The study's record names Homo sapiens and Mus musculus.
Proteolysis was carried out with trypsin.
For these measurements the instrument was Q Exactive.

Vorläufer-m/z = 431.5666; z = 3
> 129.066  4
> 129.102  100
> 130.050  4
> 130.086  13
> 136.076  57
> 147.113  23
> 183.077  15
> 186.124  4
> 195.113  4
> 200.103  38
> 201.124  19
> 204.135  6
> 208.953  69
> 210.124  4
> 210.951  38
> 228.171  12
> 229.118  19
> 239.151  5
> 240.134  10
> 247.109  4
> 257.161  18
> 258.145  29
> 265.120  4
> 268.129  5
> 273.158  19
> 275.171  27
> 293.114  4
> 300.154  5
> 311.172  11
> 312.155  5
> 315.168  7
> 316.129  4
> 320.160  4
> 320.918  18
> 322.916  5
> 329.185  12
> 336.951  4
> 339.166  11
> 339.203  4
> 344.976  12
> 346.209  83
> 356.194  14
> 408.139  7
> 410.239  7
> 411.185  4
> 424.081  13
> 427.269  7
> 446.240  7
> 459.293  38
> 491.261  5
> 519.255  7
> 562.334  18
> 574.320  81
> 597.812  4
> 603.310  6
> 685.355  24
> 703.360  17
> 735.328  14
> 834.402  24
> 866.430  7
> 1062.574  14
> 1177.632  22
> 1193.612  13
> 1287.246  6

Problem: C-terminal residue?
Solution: K, lysine.

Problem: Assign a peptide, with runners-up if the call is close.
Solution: VKAQYEDIAQK, 0.99

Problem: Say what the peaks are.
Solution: 129.102 y1-H2O, 346.209 y3, 574.320 y5, 136.076 imm(Y), 459.293 y4, 200.103 internal AQ, 258.145 y2-NH3, 275.171 y2, 685.355 y6-H2O, 834.402 b7, 147.113 y1, 229.118 internal DI, 201.124 internal DI-CO, 257.161 y2-H2O, 703.360 y6, 130.086 y1-NH3, 1193.612 y10, 329.185 y3-NH3, 228.171 b2, 866.430 y7, 427.269 b4, 410.239 b4-NH3, 408.139 internal YED, 300.154 internal DIA, 491.261 internal KAQY, 293.114 internal YE, 265.120 internal YE-CO

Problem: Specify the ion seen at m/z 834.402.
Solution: m/z 834.402 is identified as b7, representing the first 7 residues (VKAQYED), charge 1+.

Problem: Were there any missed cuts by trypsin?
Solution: Count: 1. Location: after K2.